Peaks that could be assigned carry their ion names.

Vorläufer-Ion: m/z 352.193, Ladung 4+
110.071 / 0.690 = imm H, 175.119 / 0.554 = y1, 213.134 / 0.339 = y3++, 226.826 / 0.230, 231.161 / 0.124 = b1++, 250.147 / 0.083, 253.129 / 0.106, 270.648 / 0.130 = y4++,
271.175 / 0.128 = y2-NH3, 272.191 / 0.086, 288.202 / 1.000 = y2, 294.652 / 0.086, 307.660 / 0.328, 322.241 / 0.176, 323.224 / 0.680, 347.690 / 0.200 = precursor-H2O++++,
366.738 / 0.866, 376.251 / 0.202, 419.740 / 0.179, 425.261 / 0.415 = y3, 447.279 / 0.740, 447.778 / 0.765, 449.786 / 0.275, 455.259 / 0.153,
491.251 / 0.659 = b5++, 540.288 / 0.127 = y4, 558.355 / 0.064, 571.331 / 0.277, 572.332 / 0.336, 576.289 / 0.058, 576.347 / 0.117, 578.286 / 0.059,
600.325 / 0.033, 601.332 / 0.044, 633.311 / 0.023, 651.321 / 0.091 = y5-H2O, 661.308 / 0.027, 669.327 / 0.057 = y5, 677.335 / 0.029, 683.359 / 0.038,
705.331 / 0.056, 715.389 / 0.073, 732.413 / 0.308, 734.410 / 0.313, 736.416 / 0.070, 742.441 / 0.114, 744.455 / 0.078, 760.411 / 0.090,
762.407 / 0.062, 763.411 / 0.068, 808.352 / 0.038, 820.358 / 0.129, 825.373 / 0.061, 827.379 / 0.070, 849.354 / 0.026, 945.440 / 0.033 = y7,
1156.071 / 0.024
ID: (+304.21)-RFEEDHLR
Est. probability: 99%
Monoisotopic mass: 1404.7435 Da | From protein: Poly A polymerase (Bd1820, Q6MM27) | Position in protein: 156-163 | Species: Bdellovibrio bacteriovorus | Observed mass: 1404.743 Da

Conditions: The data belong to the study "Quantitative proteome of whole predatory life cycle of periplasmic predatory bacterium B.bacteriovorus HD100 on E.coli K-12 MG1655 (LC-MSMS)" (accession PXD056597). The material is from Bdellovibrio bacteriovorus HD100. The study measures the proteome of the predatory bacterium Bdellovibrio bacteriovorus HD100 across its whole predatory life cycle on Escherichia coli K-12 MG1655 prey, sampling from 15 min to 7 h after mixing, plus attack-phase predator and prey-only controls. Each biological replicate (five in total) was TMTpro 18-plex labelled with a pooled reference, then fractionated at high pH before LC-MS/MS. Peptides were generated by digestion with trypsin. The experiment used Orbitrap Fusion Lumos as its mass spectrometer.